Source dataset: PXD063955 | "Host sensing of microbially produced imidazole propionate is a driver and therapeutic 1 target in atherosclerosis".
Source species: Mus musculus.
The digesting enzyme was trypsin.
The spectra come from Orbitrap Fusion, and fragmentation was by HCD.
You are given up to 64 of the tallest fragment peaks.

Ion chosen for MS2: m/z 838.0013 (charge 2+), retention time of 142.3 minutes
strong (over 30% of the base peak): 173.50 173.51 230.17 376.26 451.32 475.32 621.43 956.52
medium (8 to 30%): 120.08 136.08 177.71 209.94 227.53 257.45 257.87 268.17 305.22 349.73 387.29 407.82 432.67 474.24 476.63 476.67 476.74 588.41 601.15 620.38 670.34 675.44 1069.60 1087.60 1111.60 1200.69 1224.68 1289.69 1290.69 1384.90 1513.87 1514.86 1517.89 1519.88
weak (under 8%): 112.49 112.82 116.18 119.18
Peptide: [+304.2071]-AVLSYSEGLK[+304.2071] - 99%
Error: +1.9 ppm; Share of listed intensity explained: 37%; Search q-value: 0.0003; Protein: Tetratricopeptide repeat protein 4 (Ttc4, Q8R3H9); Protein positions: 98-107; Neutral mass: 1673.988 Da
Ions assigned: 451.32 y1, 475.32 b2, 621.43 y3, 376.26 b1, 1087.60 y7, 1111.60 b8, 1200.69 y8, 305.22 intact tag, 588.41 b3, 1069.60 y7-H2O, 675.44 b4, 1224.68 b9, 136.08 Y immonium